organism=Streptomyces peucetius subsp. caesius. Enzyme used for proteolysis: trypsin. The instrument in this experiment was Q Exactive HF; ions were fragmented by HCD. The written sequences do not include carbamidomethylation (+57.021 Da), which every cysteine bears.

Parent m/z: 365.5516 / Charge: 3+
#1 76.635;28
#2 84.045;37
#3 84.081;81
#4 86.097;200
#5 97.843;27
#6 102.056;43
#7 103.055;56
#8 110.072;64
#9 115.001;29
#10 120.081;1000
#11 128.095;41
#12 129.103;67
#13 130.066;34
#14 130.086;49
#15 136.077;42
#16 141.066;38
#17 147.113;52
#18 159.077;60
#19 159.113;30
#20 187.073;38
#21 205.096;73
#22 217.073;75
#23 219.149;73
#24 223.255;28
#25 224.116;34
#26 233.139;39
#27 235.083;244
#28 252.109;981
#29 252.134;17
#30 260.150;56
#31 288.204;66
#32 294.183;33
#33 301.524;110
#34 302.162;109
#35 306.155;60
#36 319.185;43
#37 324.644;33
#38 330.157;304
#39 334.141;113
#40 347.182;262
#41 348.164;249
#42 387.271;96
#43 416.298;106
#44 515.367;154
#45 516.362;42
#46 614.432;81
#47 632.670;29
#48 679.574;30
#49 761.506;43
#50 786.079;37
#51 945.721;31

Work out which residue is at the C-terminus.
K (lysine).

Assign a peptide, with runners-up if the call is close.
FGEFVVIRK
Chance of being right: 0.99

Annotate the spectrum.
| m/z | ion |
|---|---|
| 120.081 | imm. F |
| 86.097 | imm. L/I |
| 515.367 | y4 |
| 334.141 | b3 |
| 416.298 | y3 |
| 84.081 | imm. K-NH3 |
| 614.432 | y5 |
| 205.096 | b2 |
| 129.103 | y1-H2O |
| 147.113 | y1 |
| 130.086 | y1-NH3 |
| 102.056 | imm. E |
| 761.506 | y6 |
| 84.045 | imm. E-H2O |

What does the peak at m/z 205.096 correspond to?
The signal at m/z 205.096 is annotated b2: the first 2 residues (FG), charge 1+.